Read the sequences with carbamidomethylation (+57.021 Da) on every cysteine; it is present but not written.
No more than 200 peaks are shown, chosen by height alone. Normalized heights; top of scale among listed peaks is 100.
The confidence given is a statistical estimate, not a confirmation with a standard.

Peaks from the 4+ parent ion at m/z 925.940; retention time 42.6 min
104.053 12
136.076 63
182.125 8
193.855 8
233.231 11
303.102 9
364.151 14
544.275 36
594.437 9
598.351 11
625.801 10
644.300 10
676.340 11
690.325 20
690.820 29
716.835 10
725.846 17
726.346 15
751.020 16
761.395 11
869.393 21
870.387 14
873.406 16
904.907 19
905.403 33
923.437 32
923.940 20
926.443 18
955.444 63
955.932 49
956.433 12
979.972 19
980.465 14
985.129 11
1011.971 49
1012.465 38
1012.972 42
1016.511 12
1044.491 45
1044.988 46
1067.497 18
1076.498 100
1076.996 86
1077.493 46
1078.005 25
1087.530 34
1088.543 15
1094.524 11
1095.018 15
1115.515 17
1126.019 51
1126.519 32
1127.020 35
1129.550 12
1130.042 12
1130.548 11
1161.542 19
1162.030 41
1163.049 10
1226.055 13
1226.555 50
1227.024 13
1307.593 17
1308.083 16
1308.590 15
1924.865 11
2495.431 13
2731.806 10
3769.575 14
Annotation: M immonium (104.053), Y immonium (136.076), AYE internal (364.151), b11^2 (544.275), b6 (598.351), b12^2 (625.801), b13^2 (690.325), b14-H2O^2 (716.835), b14^2 (725.846), b14^2 isotope (726.346), y21^3 (751.020), y7 (761.395), y16^2 (869.393), y8-NH3 (873.406), y17^2 (904.907), y17^2 isotope (905.403), y18-CH4SO^2 (923.437), y18-CH4SO^2 isotope (923.940), y18^2 (955.444), y19-CH4SO^2 (979.972), y19-CH4SO^2 isotope (980.465), y19^2 (1011.971), y19^2 isotope (1012.465), y19^2 2nd isotope (1012.972), b10 (1016.511), y20-H2O^2 (1067.497), y10 (1076.498), y10 isotope (1077.493), b11 (1087.530), y31^3 (1115.515), y21^2 (1126.019), y21^2 isotope (1126.519), y21^2 2nd isotope (1127.020), y22-CH4SO^2 (1129.550), y22-CH4SO^2 isotope (1130.042), y22-CH4SO^2 2nd isotope (1130.548), y22^2 (1161.542), y23^2 (1226.055), y24^2 (1307.593)
Sequence: TPASKIASEMAYEAVELTAAEM[Oxidation]RGTGEESREGGQK
Certainty: 90%
Calculated monoisotopic mass: 3699.7356 Da
Share of listed intensity explained: 62%
Cleavages seen: 13 of 34
Taxon: Homo sapiens
Precursor neutral mass: 3699.731 Da
Residues whose order the peaks leave open: T1-S4, K5-I6, A7-M10, V15-E16, A20-T25, G26-E28, S29-K35

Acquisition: Species sampled: Homo sapiens. Proteins were proteolysed with trypsin. MS/MS fragmentation: HCD.